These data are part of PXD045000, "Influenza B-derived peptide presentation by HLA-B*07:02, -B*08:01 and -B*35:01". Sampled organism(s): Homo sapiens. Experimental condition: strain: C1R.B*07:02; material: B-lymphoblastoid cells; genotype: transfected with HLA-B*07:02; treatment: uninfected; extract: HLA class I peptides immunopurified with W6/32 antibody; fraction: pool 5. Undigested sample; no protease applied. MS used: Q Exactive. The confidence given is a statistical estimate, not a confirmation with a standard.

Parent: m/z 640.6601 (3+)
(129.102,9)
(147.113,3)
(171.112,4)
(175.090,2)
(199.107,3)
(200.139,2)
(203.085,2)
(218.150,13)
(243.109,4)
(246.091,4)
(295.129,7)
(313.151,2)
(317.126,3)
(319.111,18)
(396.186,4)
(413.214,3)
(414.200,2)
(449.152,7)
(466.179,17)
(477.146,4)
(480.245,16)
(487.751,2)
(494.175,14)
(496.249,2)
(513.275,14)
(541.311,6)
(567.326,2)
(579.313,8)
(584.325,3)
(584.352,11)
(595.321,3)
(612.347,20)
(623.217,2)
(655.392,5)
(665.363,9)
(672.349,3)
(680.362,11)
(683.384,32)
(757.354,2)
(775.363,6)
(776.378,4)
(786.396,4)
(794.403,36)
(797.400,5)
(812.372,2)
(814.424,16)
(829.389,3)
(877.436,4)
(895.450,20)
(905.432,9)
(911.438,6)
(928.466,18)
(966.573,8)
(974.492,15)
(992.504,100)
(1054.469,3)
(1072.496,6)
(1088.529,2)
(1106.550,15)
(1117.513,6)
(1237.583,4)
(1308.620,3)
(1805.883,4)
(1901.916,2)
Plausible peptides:
  AAKNQVAMNPTNTVFDAK: 99%
Modifications: none
Chemical formula: C82H134N24O27S
Calculated monoisotopic mass: 1918.9571 Da
Error: +0.7 ppm
Share of listed intensity explained: 73%
Protein match: Heat shock cognate 71 kDa protein (HSPA8, P11142)
Protein positions: 54-71
Observed mass: 1918.958 Da
Residues the ladder does not order: A1-Q5, F15-D16
Fragment ions: 147.113 is y1, 218.150 is y2, 480.245 is y4, 579.313 is y5, 680.362 is y6, 794.403 is y7, 895.450 is y8, 992.504 is y9, 1106.550 is y10, 1237.583 is y11, 1308.620 is y12, 513.275 is b5, 612.347 is b6, 683.384 is b7, 814.424 is b8, 928.466 is b9, 129.102 is y1-H2O, 200.139 is y2-H2O, 877.436 is y8-H2O, 974.492 is y9-H2O, 487.751 is y9-H2O 2+, 1088.529 is y10-H2O, 496.249 is b5-NH3, 595.321 is b6-NH3, 797.400 is b8-NH3, 911.438 is b9-NH3, 584.352 is a6, 655.392 is a7, 171.112 is internal VA, 175.090 is internal AM-CO, 199.107 is internal PT, 203.085 is internal AM, 243.109 is internal NQ, 246.091 is internal MN, 313.151 is internal NPT, 317.126 is internal AMN, 413.214 is internal NQVA, 414.200 is internal PTNT